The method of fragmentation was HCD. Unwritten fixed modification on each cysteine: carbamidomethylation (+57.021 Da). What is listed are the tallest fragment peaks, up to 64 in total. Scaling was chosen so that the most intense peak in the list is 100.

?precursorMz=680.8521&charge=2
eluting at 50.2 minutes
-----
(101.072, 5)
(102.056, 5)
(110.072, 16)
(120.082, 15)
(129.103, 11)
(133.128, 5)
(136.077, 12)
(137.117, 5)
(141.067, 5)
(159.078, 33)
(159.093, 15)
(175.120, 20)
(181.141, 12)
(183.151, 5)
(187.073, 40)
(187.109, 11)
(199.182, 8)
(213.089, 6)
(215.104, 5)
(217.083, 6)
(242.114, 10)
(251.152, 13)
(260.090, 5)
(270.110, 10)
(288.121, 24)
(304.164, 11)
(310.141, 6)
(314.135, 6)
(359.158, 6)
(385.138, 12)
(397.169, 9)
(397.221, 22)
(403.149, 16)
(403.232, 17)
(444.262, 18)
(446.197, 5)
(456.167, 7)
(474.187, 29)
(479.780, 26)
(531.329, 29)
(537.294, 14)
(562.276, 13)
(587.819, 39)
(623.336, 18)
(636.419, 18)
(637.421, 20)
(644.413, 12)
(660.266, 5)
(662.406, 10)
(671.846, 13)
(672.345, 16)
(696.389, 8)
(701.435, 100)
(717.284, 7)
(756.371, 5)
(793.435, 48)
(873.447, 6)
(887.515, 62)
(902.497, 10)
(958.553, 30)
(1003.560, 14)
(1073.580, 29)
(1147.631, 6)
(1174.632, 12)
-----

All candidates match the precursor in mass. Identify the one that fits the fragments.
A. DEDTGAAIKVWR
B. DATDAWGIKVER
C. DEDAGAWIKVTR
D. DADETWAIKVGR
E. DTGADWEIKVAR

B. The matched b and y ions number 3 for A, 21 for B, 2 for C, 5 for D and 3 for E.

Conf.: 99%
Ions assigned: 102.056 E immonium, 159.078 a2, 159.093 W immonium, 175.120 y1, 187.073 b2, 217.083 int TD, 270.110 b3-H2O, 288.121 b3, 304.164 y2, 359.158 int ATDA, 385.138 b4-H2O, 403.149 b4, 403.232 y3, 444.262 y7++, 474.187 b5, 479.780 y8++, 531.329 y4, 537.294 y9++, 587.819 y10++, 623.336 y11++, 644.413 y5, 660.266 b6, 671.846 precursor-H2O++, 672.345 precursor-H2O++ isotope, 701.435 y6, 717.284 b7, 887.515 y7, 958.553 y8, 1073.580 y9, 1174.632 y10